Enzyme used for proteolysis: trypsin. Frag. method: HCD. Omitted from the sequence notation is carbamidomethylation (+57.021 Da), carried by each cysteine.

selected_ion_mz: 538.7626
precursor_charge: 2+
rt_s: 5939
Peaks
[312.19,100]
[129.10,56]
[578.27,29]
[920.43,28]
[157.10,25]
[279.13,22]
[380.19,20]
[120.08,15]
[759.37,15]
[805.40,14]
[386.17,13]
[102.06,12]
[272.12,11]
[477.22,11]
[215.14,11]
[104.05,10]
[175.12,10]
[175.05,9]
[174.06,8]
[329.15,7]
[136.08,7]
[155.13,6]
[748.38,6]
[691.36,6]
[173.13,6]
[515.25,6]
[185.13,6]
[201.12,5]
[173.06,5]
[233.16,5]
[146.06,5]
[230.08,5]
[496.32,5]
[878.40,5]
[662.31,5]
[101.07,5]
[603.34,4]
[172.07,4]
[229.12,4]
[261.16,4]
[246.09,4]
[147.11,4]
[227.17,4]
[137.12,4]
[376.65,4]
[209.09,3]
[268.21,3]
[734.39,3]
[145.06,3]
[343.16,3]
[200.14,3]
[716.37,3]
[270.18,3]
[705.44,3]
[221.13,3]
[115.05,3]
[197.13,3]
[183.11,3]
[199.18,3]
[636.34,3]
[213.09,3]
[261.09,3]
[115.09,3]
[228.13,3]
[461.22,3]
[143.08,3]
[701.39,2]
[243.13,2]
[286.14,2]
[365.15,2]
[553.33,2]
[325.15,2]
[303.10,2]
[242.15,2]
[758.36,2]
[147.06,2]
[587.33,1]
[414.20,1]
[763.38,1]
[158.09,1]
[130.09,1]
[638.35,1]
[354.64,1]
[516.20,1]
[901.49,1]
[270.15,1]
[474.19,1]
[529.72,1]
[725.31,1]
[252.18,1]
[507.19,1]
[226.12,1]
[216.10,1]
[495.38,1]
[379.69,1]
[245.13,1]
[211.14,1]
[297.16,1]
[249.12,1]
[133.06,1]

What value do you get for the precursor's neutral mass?
1075.511 Da, the result of (m/z minus 1.00728) times 2.

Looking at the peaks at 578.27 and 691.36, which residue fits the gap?
The gap is 113.09, which matches leucine or isoleucine (L/I), residue mass 113.08.

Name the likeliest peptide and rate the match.
1) [Carbamyl]-IDGGITGNMR (prob. 99%)

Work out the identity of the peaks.
104.05 [imm M] | 129.10 [a1+] | 157.10 [b1+] | 158.09 [y1-NH3+] | 175.12 [y1+] | 228.13 [GGI internal] | 230.08 [DGG internal] | 272.12 [b2+] | 329.15 [b3+] | 343.16 [DGGI internal] | 386.17 [b4+] | 477.22 [y4+] | 578.27 [y5+] | 691.36 [y6+] | 748.38 [y7+] | 805.40 [y8+] | 920.43 [y9+]